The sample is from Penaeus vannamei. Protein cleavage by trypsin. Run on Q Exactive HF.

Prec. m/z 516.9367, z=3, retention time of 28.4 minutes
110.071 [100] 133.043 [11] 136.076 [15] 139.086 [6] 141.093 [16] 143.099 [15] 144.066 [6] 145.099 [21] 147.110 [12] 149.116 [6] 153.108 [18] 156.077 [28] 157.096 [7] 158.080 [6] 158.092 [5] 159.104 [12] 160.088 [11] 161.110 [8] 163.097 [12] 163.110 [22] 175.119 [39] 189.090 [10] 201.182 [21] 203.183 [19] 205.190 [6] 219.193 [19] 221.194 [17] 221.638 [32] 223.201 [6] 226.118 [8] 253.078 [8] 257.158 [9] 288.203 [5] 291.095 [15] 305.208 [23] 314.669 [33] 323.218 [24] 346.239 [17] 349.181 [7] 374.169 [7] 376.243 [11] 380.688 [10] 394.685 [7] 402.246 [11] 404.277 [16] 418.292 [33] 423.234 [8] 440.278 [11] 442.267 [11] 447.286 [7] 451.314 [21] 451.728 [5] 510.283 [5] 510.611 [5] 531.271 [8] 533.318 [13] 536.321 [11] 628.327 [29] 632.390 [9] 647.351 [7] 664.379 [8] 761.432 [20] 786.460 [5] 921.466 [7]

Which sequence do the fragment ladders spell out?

Taking the precursor at m/z 516.9367 with its charge of 3+, we get a neutral mass of 1547.788 Da.

y ladder (C-terminus first), start = water + proton (19.018):
y1 175.119: +156.101 = R
y3 423.234: +248.115 = a gap, perhaps F + T
y4 536.321: +113.087 = L/I
y5 664.379: +128.058 = Q
y6 761.432: +97.053 = P
y7 921.466: +160.034 = C(+57.02)
Step from the last y ion to MH+: 627.33 = a gap, perhaps H + W, after taking off the terminal +304.21

b ions, from the N-terminus, starting at a proton (1.007):
b1 442.267: +441.260 = H with the terminal +304.21
b ion 628.327: +186.060 = a gap, perhaps W, or A + D, or E + G

So far the sequence reads [+304.2054]-H<gap 186.060>C[+57.0215]PQL<gap 248.115>R, with masses in place of the unread parts. Any L could be I.

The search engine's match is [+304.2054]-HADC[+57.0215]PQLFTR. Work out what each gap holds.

The gap of 186.060 is AD, calculated 186.064.
The gap of 248.115 is FT, calculated 248.116.
The peptide's calculated mass is 1547.782 Da.

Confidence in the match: 99%
Peak annotations: 110.071: immonium H, 133.043: immonium C(cam), 158.092: y1-NH3, 175.119: y1, 221.638: b1++, 257.158: b2++, 314.669: b3++, 394.685: b4++, 423.234: y3, 442.267: b1, 536.321: y4, 628.327: b3, 647.351: y5-NH3, 664.379: y5, 761.432: y6, 921.466: y7